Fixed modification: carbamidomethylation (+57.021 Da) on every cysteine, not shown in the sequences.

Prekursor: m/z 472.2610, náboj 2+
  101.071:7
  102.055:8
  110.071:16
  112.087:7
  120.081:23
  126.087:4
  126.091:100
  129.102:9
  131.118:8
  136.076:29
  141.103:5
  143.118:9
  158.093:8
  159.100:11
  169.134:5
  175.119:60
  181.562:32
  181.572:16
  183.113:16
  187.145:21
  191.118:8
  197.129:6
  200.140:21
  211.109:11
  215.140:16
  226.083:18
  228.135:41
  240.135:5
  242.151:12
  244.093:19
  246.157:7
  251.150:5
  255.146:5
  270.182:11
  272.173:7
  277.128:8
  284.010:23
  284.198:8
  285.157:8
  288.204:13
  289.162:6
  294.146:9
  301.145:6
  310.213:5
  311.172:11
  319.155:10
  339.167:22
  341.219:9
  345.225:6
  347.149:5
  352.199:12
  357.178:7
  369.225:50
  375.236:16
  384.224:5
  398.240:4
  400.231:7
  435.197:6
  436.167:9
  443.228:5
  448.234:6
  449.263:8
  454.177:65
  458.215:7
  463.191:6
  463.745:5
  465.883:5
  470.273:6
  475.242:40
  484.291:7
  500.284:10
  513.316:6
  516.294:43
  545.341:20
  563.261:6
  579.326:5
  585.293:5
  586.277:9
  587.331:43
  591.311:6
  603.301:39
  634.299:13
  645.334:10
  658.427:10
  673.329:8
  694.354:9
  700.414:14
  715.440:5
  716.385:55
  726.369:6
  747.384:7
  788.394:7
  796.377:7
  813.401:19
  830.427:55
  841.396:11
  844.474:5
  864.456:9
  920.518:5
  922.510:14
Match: INLQWNR, probability 99%
Precursor error: +4.1 ppm
Backbone bonds with an ion: 6 of 6
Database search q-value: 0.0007
Source protein: Exocyst complex component SEC8 (SEC8, P32855)
Residues: 42-48
Taxon: Saccharomyces cerevisiae
Measured neutral mass: 942.507 Da
Fragment matches:
- y1, 175.119
- y2, 289.162
- y3, 475.242
- y4, 603.301
- y5, 716.385
- y6, 830.427
- b2, 228.135
- b3, 341.219
- y1-NH3, 158.093
- y3-NH3, 458.215
- y4-H2O, 585.293
- y4-NH3, 586.277
- y6-NH3, 813.401
- b2-NH3, 211.109
- a2, 200.140
- p-NH3++, 463.745
- imm. Q, 101.071
- imm. R-NH3, 112.087

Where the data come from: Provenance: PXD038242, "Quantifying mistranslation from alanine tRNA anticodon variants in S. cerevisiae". Sample origin: Saccharomyces cerevisiae. The sample was digested using trypsin. Instrument and fragmentation method: Orbitrap Eclipse, HCD.